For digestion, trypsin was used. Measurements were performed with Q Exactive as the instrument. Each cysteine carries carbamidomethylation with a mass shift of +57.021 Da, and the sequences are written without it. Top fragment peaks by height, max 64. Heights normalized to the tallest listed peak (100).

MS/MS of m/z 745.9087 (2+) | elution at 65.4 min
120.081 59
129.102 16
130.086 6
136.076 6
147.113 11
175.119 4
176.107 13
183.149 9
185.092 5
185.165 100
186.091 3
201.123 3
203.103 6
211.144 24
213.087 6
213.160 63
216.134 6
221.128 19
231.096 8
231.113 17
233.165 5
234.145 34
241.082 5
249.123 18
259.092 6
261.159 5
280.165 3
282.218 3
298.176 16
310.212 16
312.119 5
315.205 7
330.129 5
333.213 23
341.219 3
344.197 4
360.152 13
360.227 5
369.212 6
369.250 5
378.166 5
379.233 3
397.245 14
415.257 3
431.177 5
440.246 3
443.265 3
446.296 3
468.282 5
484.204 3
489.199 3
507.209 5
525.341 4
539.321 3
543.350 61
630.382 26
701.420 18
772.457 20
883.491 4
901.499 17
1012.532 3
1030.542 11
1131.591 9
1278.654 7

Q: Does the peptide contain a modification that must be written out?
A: None.

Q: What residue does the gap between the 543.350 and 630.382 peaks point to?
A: The gap amounts to 87.032; the matching residue is serine (S) at residue mass 87.032.

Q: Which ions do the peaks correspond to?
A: y1 (147.113), y2 (234.145), y3 (333.213), y4 (446.296), y5 (543.350), y6 (630.382), y7 (701.420), y8 (772.457), y9 (901.499), y10 (1030.542), y11 (1131.591), y12 (1278.654), b2 (213.160), b3 (360.227), y1-H2O (129.102), y1-NH3 (130.086), y2-H2O (216.134), y3-H2O (315.205), y5-H2O (525.341), y9-H2O (883.491), y10-H2O (1012.532), b4-H2O (443.265), a2 (185.165), internal PL-CO (183.149), internal SP (185.092), internal TE-CO (203.103), internal PL (211.144), internal TE-H2O (213.087), internal FT-CO (221.128), internal TE (231.096), internal FT-H2O (231.113), internal IF-CO (233.165), internal EE-H2O (241.082), internal FT (249.123), internal EE (259.092), internal IF (261.159), internal SPL-H2O (280.165), internal SPL (298.176), internal PLV (310.212), internal EEA-H2O (312.119), internal EEA (330.129), internal FTE-H2O (360.152), internal ASPL (369.212), internal FTE (378.166), internal SPLV (397.245), internal TEEA (431.177), internal FTEE (507.209), Imm-F (120.081)

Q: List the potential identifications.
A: VIFTEEAASPLVSK
Probability correct: 99%

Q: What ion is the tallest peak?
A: mz=185.165; ion=a2; description=the first 2 residues (VI), charge 1+, minus CO

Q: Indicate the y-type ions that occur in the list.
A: y1, y2, y3, y4, y5, y6, y7, y8, y9, y10, y11 and y12.

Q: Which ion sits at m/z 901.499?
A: It is y9 at m/z 901.499: the last 9 residues (EAASPLVSK), charge 1+.